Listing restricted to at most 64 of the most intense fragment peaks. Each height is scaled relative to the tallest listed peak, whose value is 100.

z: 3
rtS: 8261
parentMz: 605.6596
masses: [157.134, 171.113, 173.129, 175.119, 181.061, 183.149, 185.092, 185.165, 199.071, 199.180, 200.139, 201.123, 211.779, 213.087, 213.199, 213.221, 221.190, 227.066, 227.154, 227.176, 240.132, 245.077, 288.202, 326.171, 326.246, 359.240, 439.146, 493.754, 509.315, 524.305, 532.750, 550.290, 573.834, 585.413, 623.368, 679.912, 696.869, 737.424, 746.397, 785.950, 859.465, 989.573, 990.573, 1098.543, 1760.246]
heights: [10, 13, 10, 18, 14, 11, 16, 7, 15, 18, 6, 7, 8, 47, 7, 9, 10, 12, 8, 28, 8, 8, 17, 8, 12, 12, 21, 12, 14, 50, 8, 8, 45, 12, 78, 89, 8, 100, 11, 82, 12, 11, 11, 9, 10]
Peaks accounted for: 175.119 = y1 +R, 359.240 = y3 +IA, 585.413 = y5 +LI, 509.315 = y8 2+ +RFE, 573.834 = y9 2+ +E, 623.368 = y10 2+ +V, 679.912 = y11 2+ +L, 737.424 = y12 2+ +D, 785.950 = y13 2+ +P, 524.305 = y13 3+, 245.077 = b2 +ED, 227.066 = b2-H2O, 439.146 = b4-H2O, 185.092 = internal-DP-CO, 199.180 = internal-LI-CO, 213.087 = internal-DP, 227.176 = internal-LI, 326.171 = internal-PDL
Plausible peptides:
#1 EDPDLVERFELIIAR (confidence 99%)
Modified residues: none
Molecular formula: C81H131N21O26
Mass error: -0.2 ppm
Explained intensity: 71%
Cleavages seen: 9 of 14
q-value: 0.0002
Source protein: Lysine--tRNA ligase (lysS, O67258)
Position in protein: 492-506
Measured neutral mass: 1813.957 Da
Residues whose order the peaks leave open: E1-D2, R8-E10, I13-A14

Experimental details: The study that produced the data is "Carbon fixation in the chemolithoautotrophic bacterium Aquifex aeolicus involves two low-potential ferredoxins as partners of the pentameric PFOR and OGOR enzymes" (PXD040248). The sample was prepared from Aquifex aeolicus. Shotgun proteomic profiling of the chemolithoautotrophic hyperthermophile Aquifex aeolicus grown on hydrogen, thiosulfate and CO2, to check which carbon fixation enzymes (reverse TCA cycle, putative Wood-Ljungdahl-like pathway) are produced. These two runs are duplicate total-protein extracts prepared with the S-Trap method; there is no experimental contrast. Experimental condition: strain: VF5; material: cells; medium: SME mineral medium with H2/CO2 and thiosulfate; time: late exponential phase; extract: soluble fraction. Digested with trypsin. The instrument in this experiment was Q Exactive; ions were fragmented by HCD.